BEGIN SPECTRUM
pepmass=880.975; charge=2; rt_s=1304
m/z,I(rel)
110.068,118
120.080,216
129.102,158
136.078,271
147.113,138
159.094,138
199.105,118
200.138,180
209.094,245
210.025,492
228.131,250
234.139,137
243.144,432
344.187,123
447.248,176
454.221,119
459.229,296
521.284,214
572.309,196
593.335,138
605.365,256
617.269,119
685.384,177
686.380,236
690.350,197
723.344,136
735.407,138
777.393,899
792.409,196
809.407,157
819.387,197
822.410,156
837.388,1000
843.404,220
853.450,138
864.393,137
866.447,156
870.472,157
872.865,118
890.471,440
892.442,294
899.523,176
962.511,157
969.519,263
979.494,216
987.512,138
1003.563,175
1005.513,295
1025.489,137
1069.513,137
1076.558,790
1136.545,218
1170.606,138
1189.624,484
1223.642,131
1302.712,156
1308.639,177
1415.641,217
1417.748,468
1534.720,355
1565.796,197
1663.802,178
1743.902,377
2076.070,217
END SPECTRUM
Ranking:
- NKTDLINAVAEASSLSK (prob. 99%)
Chemical formula: C74H129N21O28
Calculated mass: 1759.9316 Da
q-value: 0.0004
Residues whose order the peaks leave open: N1-K2, A10-A12, S13-S16
Fragment assignments:
- 1076.56: y11
- 1189.62: y12
- 1417.75: y14
- 243.14: b2
- 969.52: b9
- 521.28: y5
- 572.31: b5
- 792.41: y8
- 685.38: b6
- 129.10: y1-H2O
- 870.47: b8
- 962.51: y10
- 1302.71: y13
- 853.45: b8-NH3
- 147.11: y1
- 1223.64: b12-NH3
- 344.19: b3

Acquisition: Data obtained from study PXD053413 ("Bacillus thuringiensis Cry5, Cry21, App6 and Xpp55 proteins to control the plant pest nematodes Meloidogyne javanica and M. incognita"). Biological source: Bacillus thuringiensis. The protein sample was treated with trypsin for digestion. The mass spectrometer used for acquisition was TripleTOF 6600.